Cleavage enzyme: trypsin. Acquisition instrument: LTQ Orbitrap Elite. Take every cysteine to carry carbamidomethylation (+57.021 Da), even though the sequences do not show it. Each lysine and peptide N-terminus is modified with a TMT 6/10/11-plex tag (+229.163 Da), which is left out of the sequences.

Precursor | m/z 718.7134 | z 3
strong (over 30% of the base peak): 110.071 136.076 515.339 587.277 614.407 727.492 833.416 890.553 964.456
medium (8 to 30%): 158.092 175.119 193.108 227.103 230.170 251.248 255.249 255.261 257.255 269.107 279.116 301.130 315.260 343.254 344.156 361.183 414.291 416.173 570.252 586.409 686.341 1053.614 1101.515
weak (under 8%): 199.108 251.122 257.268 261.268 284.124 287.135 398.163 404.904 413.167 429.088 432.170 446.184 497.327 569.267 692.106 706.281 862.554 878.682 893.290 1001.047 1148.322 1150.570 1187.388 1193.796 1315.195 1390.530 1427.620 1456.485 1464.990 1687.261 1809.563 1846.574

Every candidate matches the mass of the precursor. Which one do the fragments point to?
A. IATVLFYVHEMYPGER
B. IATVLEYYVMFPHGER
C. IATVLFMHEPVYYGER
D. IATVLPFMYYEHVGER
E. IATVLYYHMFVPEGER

E
b and y ions matched: 8 for A, 8 for B, 9 for C, 8 for D and 14 for E.

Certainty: 99%
Ion assignments:
  727.49 b5
  136.08 imm Y
  614.41 b4
  110.07 imm H
  964.46 y8
  515.34 b3
  890.55 b6
  833.42 y7
  587.28 y5
  570.25 y5-NH3
  414.29 b2
  230.17 intact tag
  361.18 y3
  1101.52 y9
  175.12 y1
  343.25 b1
  269.11 int(HM)
  301.13 int(YH)
  227.10 int(PE)
  1053.61 b7
  586.41 a4
  344.16 y3-NH3
  315.26 a1
  279.12 int(MF)
  158.09 y1-NH3
  686.34 y6
  416.17 int(HMF)
  862.55 a6
  284.12 int(PEG)
  432.17 int(YHM)
  497.33 b3-H2O
  251.12 int(MF-CO)
  569.27 y5-H2O
  413.17 int(PEGE)
  287.14 y2-NH3
  199.11 int(PE-CO)